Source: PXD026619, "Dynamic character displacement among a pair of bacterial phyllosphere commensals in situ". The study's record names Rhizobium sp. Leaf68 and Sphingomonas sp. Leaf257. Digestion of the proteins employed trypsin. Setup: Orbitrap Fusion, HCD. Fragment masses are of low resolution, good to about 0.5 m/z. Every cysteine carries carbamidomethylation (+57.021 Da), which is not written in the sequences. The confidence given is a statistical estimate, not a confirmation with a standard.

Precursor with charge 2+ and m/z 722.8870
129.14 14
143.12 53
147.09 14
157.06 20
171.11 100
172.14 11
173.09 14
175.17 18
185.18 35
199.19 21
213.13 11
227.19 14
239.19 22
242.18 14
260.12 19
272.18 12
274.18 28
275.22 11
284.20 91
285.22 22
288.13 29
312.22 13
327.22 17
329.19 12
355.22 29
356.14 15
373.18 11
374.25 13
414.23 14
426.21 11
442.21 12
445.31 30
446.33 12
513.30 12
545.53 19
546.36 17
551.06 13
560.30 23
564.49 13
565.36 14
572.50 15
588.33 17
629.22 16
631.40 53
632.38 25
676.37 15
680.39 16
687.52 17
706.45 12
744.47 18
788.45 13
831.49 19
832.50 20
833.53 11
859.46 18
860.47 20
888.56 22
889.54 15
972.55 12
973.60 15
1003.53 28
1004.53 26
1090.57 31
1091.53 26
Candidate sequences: {"AVLASN(+0.98)GSIADANLK": 0.95}
Mods: deamidation on N6; Theoretical neutral mass: 1443.7569 Da; Explained intensity: 53%; Backbone bonds with an ion: 14 of 14; From protein: Signal peptide peptidase SppA (sppA, A0ABU5LUD8); Residues: 276-290
What each peak is: 171.11 [b2], 284.20 [b3], 631.40 [y6], 143.12 [a2], 1090.57 [y11], 445.31 [y4], 355.22 [b4], 1003.53 [y10], 1091.53 [y11 M+1], 632.38 [y6 M+1], 560.30 [y5], 888.56 [y9], 831.49 [y8], 260.12 [y2], 744.47 [y7], 687.52 [y14(2+)], 327.22 [a4], 889.54 [y9 M+1], 414.23 [a5], 147.09 [y1], 242.18 [y2-H2O], 129.14 [y1-H2O], 374.25 [y3], 446.33 [y4 M+1], 972.55 [a11], 442.21 [b5]